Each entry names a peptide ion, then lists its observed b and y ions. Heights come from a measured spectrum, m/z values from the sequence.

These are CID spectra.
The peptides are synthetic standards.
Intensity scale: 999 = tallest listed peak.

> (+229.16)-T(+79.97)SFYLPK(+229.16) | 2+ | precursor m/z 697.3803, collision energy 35
376.276	100	y1
411.184	180	b1
473.328	999	y2
498.216	20	b2
586.413	240	y3
645.285	120	b3
749.476	260	y4
808.348	220	b4
896.544	170	y5
921.432	569	b5
983.576	669	y6

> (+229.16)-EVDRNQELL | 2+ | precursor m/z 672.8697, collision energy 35
245.186	20	y2
359.213	90	b1
365.208	40	b4^2
374.229	30	y3
422.230	80	b5^2
458.281	60	b2
486.259	100	b6^2
550.780	999	b7^2
573.308	460	b3
607.322	490	b8^2
616.330	849	y5
729.409	50	b4
772.431	380	y6
843.452	20	b5
887.458	50	y7
971.511	10	b6
986.527	110	y8
1100.553	30	b7

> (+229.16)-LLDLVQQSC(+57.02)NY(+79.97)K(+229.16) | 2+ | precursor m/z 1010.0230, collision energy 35
343.254	120	b1
376.276	190	y1
456.338	140	b2
571.365	999	b3
619.305	100	y2
684.449	420	b4
733.348	90	y3
782.357	20	y10^2
783.518	509	b5
838.899	50	y11^2
893.379	70	y4
911.576	340	b6
980.411	699	y5
1039.635	270	b7
1108.470	50	y6
1126.667	110	b8
1236.528	20	y7
1286.698	50	b9
1335.597	140	y8
1400.740	40	b10
1448.681	410	y9
1563.708	130	y10
1643.770	70	b11
1676.792	80	y11

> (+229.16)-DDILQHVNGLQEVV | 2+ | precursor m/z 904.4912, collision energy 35
345.197	30	b1
460.224	90	b2
525.793	40	b7^2
573.308	50	b3
582.814	50	b8^2
611.325	90	b9^2
667.867	150	b10^2
674.883	10	y12^2
686.392	90	b4
731.896	210	b11^2
732.396	120	y13^2
758.404	20	y7
796.418	999	b12^2
814.451	220	b5
845.952	939	b13^2
857.473	10	y8
951.510	160	b6
994.532	70	y9
1050.578	210	b7
1122.590	10	y10
1164.621	70	b8
1221.642	20	b9
1235.674	20	y11
1334.727	90	b10
1348.758	30	y12
1463.785	20	y13

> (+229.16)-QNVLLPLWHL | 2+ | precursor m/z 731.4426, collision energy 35
269.161	170	y2
358.229	20	b1
455.240	100	y3
472.272	20	b2
552.832	10	y9^2
568.324	20	y4
571.340	70	b3
665.377	999	y5
665.895	440	b9^2
684.424	210	b4
778.461	60	y6
797.508	949	b5
891.545	30	y7
894.561	20	b6
1007.645	400	b7
1104.656	20	y9
1193.724	509	b8